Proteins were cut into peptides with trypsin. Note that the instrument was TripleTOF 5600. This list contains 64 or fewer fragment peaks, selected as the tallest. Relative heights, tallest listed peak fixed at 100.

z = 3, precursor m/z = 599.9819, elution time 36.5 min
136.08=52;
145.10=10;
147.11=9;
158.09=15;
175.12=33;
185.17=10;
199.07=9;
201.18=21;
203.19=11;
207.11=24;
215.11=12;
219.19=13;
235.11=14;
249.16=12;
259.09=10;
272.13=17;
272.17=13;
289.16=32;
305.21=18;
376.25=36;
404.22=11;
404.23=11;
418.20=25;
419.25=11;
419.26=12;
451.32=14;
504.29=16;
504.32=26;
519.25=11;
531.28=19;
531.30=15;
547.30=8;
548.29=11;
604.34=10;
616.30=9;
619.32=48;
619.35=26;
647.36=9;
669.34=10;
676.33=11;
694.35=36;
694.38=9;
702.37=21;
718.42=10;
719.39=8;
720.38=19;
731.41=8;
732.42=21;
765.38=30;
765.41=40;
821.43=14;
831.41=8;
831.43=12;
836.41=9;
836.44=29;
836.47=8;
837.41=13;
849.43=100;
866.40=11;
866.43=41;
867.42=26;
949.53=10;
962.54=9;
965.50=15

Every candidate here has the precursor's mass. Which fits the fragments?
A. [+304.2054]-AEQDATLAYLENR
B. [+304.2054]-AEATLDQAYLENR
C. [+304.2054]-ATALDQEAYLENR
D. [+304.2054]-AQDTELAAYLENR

Chosen: D ([+304.2054]-AQDTELAAYLENR).

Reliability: very high, 99%
Fragment matches: 136.08 = Y immonium | 158.09 = y1-NH3 | 175.12 = y1 | 272.13 = y2-NH3 | 289.16 = y2 | 305.21 = intact tag | 376.25 = b1 | 418.20 = y3 | 504.32 = b2 | 531.28 = y4 | 619.32 = b3 | 676.33 = y5-H2O | 694.35 = y5 | 702.37 = b4-H2O | 720.38 = b4 | 765.38 = y6 | 821.43 = a5 | 831.41 = b5-H2O | 836.44 = y7 | 849.43 = b5